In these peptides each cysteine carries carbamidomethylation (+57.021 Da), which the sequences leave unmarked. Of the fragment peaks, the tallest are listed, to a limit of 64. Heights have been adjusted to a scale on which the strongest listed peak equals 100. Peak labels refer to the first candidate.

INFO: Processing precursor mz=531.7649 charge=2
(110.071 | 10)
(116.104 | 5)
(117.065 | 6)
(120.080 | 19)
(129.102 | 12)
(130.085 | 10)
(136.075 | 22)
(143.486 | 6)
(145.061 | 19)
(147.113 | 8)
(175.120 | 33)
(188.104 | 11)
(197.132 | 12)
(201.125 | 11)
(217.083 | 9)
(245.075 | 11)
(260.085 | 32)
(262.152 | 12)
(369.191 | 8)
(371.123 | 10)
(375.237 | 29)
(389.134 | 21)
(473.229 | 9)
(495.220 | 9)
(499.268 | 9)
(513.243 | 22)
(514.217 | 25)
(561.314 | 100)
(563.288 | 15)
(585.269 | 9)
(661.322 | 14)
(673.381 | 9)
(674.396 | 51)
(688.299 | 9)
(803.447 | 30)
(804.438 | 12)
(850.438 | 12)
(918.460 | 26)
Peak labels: 175.120 [y1 +R], 375.237 [y3 +TV], 561.314 [y4 +W], 674.396 [y5 +I], 803.447 [y6 +E], 918.460 [y7 +D], 145.061 [b2 +SG], 260.085 [b3 +D], 389.134 [b4 +E], 688.299 [b6 +IW], 371.123 [b4-18], 117.065 [a2], 201.125 [int. TV], 217.083 [int. DE-28], 245.075 [int. DE]
Assignment: SGDEIWTVR
Confidence: 99%
Next best: -
Chemical formula: C46H71N13O16
Calculated monoisotopic mass: 1061.5142 Da
Mass error: +1.0 ppm
Explained intensity: 59%
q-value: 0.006
Observed mass: 1061.515 Da
Peptide ends: one end was not made by the enzyme

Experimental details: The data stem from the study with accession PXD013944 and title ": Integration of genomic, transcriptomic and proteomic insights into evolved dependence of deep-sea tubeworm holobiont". Experimental condition: organism: Paraescarpia echinospica with endosymbiont; material: trophosome; setting: deep-sea cold seep. Enzyme: trypsin. Instrument used: LTQ Orbitrap.